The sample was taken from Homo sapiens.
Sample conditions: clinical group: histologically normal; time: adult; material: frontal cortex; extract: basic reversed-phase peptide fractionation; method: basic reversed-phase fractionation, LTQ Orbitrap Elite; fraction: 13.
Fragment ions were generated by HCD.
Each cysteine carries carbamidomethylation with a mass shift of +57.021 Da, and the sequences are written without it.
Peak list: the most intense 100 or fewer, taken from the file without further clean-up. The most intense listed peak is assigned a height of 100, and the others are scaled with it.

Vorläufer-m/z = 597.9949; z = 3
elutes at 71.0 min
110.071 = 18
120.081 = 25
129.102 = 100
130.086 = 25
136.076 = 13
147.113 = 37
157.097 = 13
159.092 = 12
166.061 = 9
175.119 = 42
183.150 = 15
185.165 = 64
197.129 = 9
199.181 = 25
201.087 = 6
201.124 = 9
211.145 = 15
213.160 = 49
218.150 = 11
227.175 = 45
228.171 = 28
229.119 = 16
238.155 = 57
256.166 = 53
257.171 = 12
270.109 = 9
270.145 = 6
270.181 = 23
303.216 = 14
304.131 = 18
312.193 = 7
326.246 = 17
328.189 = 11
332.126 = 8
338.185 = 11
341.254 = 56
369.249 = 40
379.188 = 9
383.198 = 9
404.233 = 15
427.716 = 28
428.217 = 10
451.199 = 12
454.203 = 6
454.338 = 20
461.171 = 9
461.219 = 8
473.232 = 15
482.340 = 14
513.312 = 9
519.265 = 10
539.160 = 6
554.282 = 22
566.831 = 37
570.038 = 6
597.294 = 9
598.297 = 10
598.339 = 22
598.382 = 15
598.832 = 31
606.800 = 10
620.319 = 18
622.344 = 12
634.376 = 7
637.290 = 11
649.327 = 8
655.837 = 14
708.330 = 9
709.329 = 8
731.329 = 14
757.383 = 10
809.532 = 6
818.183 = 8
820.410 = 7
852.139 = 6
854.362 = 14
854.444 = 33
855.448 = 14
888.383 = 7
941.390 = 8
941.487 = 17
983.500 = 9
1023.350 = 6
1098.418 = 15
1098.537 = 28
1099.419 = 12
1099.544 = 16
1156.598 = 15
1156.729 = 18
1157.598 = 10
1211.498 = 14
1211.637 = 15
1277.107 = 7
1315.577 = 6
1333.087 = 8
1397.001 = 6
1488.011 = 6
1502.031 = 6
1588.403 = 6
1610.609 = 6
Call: RVLLVIDEPHTDWAK
Chance of being right: 0.90
Could also be: none
Mods: none | Calculated monoisotopic mass: 1790.9679 Da | Mass error: -2.8 ppm | Protein match: Synapsin-1 (SYN1, P17600) | Position in protein: 114-128
Identified fragments: 147.113: y1+; 218.150: y2+; 404.233: y3+; 519.265: y4+; 620.319: y5+; 757.383: y6+; 379.188: y6++; 427.716: y7++; 655.837: y11++; 482.340: b4+; 809.532: b7+; 129.102: y1-H2O+; 130.086: y1-NH3+; 201.124: y2-NH3+; 120.081: b2-NH3++; 110.071: imm. H; 159.092: imm. W; 428.217: y7++ isotope